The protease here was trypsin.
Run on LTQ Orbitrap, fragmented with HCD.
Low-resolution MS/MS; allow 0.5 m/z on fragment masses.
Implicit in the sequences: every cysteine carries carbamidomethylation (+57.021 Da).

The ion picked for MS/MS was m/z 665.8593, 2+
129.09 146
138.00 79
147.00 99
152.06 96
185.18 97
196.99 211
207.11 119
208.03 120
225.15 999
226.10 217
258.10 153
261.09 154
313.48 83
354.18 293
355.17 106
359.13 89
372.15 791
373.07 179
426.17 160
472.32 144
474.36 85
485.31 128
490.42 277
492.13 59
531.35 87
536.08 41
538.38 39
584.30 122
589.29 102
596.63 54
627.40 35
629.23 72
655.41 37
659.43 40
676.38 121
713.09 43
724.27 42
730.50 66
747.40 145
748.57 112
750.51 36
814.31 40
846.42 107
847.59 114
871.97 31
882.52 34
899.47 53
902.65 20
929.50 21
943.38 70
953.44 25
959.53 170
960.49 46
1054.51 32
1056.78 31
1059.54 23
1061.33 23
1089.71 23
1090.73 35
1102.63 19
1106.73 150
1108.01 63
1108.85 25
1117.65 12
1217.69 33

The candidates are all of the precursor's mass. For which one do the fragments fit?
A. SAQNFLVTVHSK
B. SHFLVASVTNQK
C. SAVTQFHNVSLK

Best fit: B
The b and y ions that match come to 2 for A, 14 for B and 4 for C.

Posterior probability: 99%
Matched peaks: 129.09 [y1-H2O]; 147.00 [y1]; 196.99 [a2]; 207.11 [b2-H2O]; 208.03 [b2-NH3]; 225.15 [b2]; 258.10 [y2-NH3]; 354.18 [b3-H2O]; 372.15 [b3]; 373.07 [b3 isotope]; 485.31 [b4]; 490.42 [y4]; 584.30 [b5]; 589.29 [y5]; 627.40 [a6]; 655.41 [b6]; 659.43 [y6-NH3]; 676.38 [y6]; 747.40 [y7]; 846.42 [y8]; 959.53 [y9]; 960.49 [y9 isotope]; 1106.73 [y10]